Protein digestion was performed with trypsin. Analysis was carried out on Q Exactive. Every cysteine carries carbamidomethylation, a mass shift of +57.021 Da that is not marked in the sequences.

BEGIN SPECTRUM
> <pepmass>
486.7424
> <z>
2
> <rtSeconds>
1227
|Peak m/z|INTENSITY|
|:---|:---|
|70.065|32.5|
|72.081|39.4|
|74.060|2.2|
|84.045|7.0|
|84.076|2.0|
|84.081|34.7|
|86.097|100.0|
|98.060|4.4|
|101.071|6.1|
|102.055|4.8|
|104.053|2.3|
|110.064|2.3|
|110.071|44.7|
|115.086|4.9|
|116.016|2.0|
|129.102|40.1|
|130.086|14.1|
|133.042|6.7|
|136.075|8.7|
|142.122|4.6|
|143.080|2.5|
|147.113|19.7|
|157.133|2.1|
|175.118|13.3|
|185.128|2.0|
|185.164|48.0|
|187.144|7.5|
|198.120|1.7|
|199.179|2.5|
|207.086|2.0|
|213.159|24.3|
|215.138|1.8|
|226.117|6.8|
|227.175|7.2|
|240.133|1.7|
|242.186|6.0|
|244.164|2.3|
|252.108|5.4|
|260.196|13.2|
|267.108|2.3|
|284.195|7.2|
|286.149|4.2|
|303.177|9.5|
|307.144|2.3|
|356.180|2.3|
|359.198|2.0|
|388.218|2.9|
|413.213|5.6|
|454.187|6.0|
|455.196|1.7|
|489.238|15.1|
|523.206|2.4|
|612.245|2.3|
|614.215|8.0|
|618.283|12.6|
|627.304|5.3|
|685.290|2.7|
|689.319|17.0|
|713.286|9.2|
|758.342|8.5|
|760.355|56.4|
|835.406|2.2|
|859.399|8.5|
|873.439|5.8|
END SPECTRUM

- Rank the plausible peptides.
  HNAMCVIK
Confidence: high, 99%

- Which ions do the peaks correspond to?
  86.097 (Imm-L/I), 110.071 (Imm-H), 129.102 (y1-18), 72.081 (Imm-V), 84.081 (Imm-K-17), 147.113 (y1), 130.086 (y1-17), 260.196 (y2), 713.286 (b6), 614.215 (b5), 133.042 (Imm-C(cam)), 454.187 (b4), 242.186 (y2-18), 252.108 (b2), 685.290 (a6), 104.053 (Imm-M), 835.406 (y7)
Likely interfering peptide: VIAAEGEQR/2 at m/z 486.76, with 175.118 (y1), 213.159 (b2), 284.195 (b3), 303.177 (y2), 489.238 (y4), 618.283 (y5), 689.319 (y6), 760.355 (y7), 873.439 (y8)